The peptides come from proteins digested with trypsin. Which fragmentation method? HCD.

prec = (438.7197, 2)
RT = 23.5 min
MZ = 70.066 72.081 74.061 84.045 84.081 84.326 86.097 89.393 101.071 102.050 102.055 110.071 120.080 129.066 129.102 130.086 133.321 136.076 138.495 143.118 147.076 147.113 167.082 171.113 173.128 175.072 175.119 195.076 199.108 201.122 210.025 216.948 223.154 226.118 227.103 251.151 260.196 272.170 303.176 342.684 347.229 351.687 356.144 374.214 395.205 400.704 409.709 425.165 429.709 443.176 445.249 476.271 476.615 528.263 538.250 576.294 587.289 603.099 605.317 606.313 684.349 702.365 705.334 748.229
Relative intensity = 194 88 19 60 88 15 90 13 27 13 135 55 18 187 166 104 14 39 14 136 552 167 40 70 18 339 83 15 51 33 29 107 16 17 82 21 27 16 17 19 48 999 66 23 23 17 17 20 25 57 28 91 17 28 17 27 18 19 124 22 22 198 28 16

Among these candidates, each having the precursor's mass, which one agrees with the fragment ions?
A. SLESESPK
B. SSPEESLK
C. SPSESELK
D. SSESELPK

Select B (SSPEESLK). In terms of matched b and y ions, the counts are 3 for A, 9 for B, 5 for C and 5 for D.

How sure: almost certain
Assigned peaks: y1 = 147.113, y2 = 260.196, y3 = 347.229, y4 = 476.271, y5 = 605.317, y6 = 702.365, y6^2 = 351.687, y7^2 = 395.205, b2 = 175.072, y1-H2O = 129.102, y1-NH3 = 130.086, y6-H2O = 684.349, y6-H2O^2 = 342.684, a2 = 147.076, int(SL-CO) = 173.128, int(PE-CO) = 199.108, int(SL) = 201.122, int(PE) = 227.103, int(PEE) = 356.144, int(SPEE) = 443.176, immonium P = 70.066, immonium E-H2O = 84.045, immonium K-NH3 = 84.081, immonium L/I = 86.097, immonium E = 102.055